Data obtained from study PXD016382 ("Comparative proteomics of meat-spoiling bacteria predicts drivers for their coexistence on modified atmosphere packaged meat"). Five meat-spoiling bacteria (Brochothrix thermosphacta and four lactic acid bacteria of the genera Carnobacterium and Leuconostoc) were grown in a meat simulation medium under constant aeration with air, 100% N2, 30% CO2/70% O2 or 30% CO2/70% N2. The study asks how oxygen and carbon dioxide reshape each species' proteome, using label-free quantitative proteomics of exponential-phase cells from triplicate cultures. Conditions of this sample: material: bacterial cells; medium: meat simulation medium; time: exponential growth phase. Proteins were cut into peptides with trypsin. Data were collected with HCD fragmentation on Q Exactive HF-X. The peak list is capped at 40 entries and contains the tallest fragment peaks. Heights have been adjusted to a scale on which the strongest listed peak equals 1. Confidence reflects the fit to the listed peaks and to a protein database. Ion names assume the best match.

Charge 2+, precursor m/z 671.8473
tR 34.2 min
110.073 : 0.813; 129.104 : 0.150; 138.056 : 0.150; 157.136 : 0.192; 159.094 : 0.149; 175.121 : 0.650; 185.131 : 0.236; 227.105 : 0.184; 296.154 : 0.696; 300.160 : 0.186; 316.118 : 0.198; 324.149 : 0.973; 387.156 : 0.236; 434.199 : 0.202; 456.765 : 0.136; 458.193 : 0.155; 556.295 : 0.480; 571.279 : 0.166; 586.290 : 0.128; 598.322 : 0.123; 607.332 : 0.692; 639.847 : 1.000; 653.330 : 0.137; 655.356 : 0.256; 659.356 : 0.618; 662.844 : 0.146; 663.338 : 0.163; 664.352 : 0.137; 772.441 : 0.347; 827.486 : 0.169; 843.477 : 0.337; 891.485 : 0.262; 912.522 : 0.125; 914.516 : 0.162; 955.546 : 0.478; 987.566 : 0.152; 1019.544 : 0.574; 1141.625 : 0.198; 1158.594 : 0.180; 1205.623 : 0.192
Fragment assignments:
| m/z | ion |
|---|---|
| 110.07 | immonium H |
| 159.09 | immonium W |
| 175.12 | y1 |
| 296.15 | a2 |
| 324.15 | b2 |
| 434.20 | b3-H2O |
| 639.85 | prec-CH4SO^2 |
| 662.84 | prec-H2O^2 |
| 663.34 | prec-NH3^2 |
| 664.35 | y5 |
| 827.49 | y7-CH4SO |
| 891.49 | y7 |
| 955.55 | y8-CH4SO |
| 1019.54 | y8 |
| 1141.63 | y9-CH4SO |
| 1205.62 | y9 |
Best match: HWQQVQTM[+15.9949]LR
Chance of being right: 0.99
Molecular formula: C58H91N19O16S
Calculated monoisotopic mass: 1341.6612 Da
Precursor mass error: +14.0 ppm
Explained intensity: 54%
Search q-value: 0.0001
Species: Leuconostoc gasicomitatum
Residues the ladder does not order: Q4-V5, Q6-L9